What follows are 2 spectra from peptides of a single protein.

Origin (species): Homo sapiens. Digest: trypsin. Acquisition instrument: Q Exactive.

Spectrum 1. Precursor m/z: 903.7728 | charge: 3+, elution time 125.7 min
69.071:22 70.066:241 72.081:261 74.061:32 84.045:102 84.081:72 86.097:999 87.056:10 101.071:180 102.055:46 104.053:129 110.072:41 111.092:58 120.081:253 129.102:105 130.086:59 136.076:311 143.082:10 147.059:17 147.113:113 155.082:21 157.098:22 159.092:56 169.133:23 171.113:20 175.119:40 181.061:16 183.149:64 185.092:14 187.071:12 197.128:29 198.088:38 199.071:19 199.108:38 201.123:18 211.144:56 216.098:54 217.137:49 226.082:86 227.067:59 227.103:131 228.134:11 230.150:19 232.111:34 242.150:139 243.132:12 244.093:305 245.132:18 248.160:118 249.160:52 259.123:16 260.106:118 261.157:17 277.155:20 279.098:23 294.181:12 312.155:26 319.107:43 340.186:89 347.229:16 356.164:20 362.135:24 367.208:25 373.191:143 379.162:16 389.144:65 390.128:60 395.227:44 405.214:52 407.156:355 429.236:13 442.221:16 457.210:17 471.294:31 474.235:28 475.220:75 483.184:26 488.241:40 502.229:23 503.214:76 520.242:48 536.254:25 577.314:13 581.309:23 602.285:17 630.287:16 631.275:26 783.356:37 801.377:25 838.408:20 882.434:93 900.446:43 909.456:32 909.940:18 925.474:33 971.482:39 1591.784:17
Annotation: 70.066 [imm P], 74.061 [y1++], 84.045 [imm E-H2O], 84.081 [imm K-NH3], 86.097 [imm L/I], 101.071 [a1+], 102.055 [imm E], 104.053 [imm M], 110.072 [imm H], 120.081 [imm F], 129.102 [y1-H2O+], 130.086 [y1-NH3+], 136.076 [imm Y], 147.113 [y1+], 159.092 [imm W], 183.149 [int IP-CO], 199.108 [int PE-CO], 211.144 [int IP], 216.098 [a2+], 217.137 [int MI-CO], 226.082 [b2-H2O+], 227.067 [b2-NH3+], 227.103 [int PE], 230.150 [y2-H2O+], 232.111 [int QM-CO], 242.150 [int IQ], 243.132 [int EL], 244.093 [b2+], 245.132 [int MI], 248.160 [y2+], 249.160 [int YI-CO], 260.106 [int QM], 277.155 [int YI], 279.098 [int DY], 340.186 [int IPE], 373.191 [int IQM], 379.162 [a3+], 389.144 [b3-H2O+], 390.128 [b3-NH3+], 395.227 [y3+], 405.214 [int YIQ], 407.156 [b3+], 488.241 [y8++], 502.229 [b4-H2O+], 503.214 [b4-NH3+], 520.242 [b4+], 536.254 [int YIQM], 581.309 [y4+], 602.285 [int PELFD], 630.287 [b5-H2O+], 631.275 [b5-NH3+], 838.408 [y7+], 900.446 [y15-H2O++], 909.456 [y15++], 971.482 [b8-H2O+], 1591.784 [y13+]
Peptide candidates:
1) QDYIQMIPELFDQLHGAEWFTK - very strong

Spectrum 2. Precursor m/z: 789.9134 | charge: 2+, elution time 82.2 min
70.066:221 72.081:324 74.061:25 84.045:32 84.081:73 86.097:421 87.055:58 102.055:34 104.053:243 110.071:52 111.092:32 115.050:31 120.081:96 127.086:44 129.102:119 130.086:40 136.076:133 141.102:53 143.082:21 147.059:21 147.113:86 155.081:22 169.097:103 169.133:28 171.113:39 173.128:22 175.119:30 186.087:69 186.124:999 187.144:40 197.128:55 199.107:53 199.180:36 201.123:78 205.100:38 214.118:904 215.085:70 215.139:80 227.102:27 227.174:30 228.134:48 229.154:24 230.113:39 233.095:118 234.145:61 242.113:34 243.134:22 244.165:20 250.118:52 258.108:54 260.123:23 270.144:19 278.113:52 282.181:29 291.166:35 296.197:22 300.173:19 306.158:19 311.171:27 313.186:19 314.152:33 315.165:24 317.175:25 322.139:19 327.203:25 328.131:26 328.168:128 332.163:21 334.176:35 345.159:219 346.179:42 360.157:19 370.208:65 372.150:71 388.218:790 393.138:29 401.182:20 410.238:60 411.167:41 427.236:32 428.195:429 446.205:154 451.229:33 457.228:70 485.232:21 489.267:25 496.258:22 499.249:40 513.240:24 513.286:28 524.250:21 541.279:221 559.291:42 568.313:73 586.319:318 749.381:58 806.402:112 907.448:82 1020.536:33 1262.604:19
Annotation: 70.066 [imm P], 72.081 [imm V], 74.061 [imm T], 84.081 [imm K-NH3], 86.097 [imm L/I], 87.055 [a1+], 104.053 [imm M], 127.086 [int PG-CO], 129.102 [y1-H2O+], 130.086 [y1-NH3+], 136.076 [imm Y], 147.113 [y1+], 155.081 [int PG], 171.113 [int PT-CO], 186.124 [a2+], 187.144 [int TI-CO], 197.128 [int TI-H2O], 199.107 [int PT], 199.180 [int II-CO], 205.100 [int MT-CO], 214.118 [b2+], 215.085 [int MT-H2O], 215.139 [int TI], 227.174 [int II], 233.095 [int MT], 234.145 [y2+], 242.113 [int PGS], 291.166 [y3+], 314.152 [int VMT-H2O], 322.139 [int TGY], 328.131 [b3-NH3+], 328.168 [int MTI-H2O], 332.163 [int VMT], 345.159 [b3+], 346.179 [int MTI], 370.208 [y4-H2O+], 388.218 [y4+], 428.195 [b4-H2O+], 446.205 [b4+], 489.267 [y5+], 541.279 [b5-H2O+], 559.291 [b5+], 568.313 [y6-H2O+], 586.319 [y6+], 749.381 [y7+], 806.402 [y8+], 907.448 [y9+], 1020.536 [y10+]
Peptide candidates:
1) NVMTIITGYPTPGSK - very strong

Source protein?
Retrotransposon-like protein 1 (RTL1, A6NKG5).

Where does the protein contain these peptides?
QDYIQMIPELFDQLHGAEWFTK (644-665), NVMTIITGYPTPGSK (792-806).

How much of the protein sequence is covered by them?
Of 1358 residues, they cover 37 (3%).